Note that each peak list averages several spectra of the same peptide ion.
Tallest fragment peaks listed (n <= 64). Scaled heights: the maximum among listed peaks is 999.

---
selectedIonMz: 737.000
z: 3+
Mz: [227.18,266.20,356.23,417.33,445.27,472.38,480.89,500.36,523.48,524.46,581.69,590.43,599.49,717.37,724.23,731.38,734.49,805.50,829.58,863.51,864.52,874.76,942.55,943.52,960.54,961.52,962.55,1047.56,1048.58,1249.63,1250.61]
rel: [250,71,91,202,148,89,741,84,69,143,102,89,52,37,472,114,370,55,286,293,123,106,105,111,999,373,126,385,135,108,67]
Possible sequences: {"GYSHKPEEYASPEDMANGVK": 0.90}
Mods: none
Molecular formula: C95H141N25O34S
Cleavages seen: 6 of 19
Peak annotations:
* 417.33 = y4
* 445.27 = b4
* 480.89 = y9++
* 524.46 = y10++
* 581.69 = b10++
* 717.37 = y7-NH3
* 731.38 = precursor-H2O+++
* 734.49 = y7
* 863.51 = y8
* 864.52 = y8 isotope
* 942.55 = y9-H2O or y17-H2O++
* 943.52 = y9-NH3
* 960.54 = y9
* 961.52 = y9 isotope
* 1047.56 = y10
* 1048.58 = y10 isotope
* 1249.63 = b11
* 1250.61 = b11 isotope

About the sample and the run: Sample: Zea mays. MS/MS fragmentation: HCD. The fragment scans are low resolution (about ±0.5 m/z).